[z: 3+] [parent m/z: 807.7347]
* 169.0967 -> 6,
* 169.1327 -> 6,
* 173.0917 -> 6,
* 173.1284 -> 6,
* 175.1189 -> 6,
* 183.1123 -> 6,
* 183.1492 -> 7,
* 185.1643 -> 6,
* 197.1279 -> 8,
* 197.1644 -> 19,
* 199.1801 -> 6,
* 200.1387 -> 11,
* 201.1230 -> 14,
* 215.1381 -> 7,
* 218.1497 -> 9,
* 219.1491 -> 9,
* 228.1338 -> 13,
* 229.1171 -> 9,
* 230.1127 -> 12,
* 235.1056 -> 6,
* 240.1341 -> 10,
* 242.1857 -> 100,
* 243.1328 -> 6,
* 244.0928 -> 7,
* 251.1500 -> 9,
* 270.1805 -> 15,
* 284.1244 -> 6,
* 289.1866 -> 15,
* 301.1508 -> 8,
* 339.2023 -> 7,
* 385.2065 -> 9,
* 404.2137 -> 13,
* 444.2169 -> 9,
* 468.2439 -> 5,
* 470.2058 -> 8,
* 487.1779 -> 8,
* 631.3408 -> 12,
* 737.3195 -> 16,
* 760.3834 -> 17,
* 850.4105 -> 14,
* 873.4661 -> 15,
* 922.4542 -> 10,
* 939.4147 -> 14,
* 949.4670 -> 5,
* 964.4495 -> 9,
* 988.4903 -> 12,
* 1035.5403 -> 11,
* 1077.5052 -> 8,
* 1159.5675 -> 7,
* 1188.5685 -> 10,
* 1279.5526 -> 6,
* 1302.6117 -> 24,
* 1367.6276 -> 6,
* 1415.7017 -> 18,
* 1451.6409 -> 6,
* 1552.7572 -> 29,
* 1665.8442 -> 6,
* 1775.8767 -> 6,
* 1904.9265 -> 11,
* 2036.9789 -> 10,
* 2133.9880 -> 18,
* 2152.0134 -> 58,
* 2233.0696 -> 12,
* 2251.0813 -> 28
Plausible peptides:
  (cam)-LVDDQQLHLNAEDIENLDAAK 0.85
Molecular formula: C102H165N29O39 | Monoisotopic mass: 2420.1819 Da | Mass error: +0.1 ppm | Cleavages seen: 15 of 20 | Protein match: Endoplasmic reticulum resident protein 27 (Erp27, Q9D8U3) | Position in protein: 111-131 | Order not shown by the fragments: D4-Q6, A11-E12, N16-L17, A20-K21
Ions assigned:
242.19,a2
2152.01,y19
1552.76,y14
2251.08,y20
1302.61,y12
2133.99,y19-H2O
1415.70,y13
760.38,y7
289.19,y3
873.47,y8
270.18,b2
201.12,y2-NH3
228.13,internal LN
404.21,y4
2233.07,y20-H2O
988.49,y9
631.34,y6
200.14,y2-H2O
2036.98,y18
1188.57,y11
218.15,y2
251.15,internal LH
385.21,b3
229.12,internal DI
487.18,internal DDQQ
215.14,internal IE-CO
244.09,internal DQ
243.13,internal IE
1665.84,y15
1775.88,y16-H2O

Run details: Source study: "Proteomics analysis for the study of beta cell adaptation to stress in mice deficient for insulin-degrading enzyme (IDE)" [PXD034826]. Sample source (organism): Mus musculus. Experimental condition: strain: NOD; material: pancreatic islets. The digestion used trypsin. Tandem mass spectra were obtained on timsTOF. These are deconvoluted peaks, so an ion of higher charge, the precursor included, can appear at its 1+ m/z.